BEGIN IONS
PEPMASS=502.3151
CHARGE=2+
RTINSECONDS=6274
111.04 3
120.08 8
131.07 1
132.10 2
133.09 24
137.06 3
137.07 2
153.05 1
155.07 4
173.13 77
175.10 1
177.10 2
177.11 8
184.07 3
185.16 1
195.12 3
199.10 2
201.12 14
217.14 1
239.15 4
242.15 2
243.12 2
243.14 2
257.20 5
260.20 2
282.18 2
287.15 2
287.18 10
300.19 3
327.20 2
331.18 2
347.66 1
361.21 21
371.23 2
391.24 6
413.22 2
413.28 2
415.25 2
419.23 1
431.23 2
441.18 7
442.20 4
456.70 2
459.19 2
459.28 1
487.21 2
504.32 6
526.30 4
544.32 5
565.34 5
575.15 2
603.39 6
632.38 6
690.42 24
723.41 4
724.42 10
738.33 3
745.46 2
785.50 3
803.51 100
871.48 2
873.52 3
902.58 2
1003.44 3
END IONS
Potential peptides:
  TVLSVLMLK [high]
Mods: none | Chemical formula: C46H86N10O12S | Calculated monoisotopic mass: 1002.6147 Da | Precursor mass error: +0.9 ppm | Cleavages seen: 7 of 8 | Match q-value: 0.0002 | Observed mass: 1002.616 Da | Order taken from the database: L8-K9
Ions assigned:
260.20	y2
391.24	y3
504.32	y4
603.39	y5
690.42	y6
803.51	y7
902.58	y8
201.12	b2
785.50	y7-H2O
173.13	a2
282.18	internal VLS-H2O
300.19	internal VLS
413.28	internal LSVL
431.23	internal SVLM

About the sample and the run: Sample organism: Homo sapiens. Recorded for this sample: material: primary tumor tissue (colon); clinical group: gastrointestinal stromal tumor; extract: HLA class I peptides (W6/32 immunoprecipitation). These are peptides measured without any protease digest. The instrument in this experiment was Orbitrap Ascend.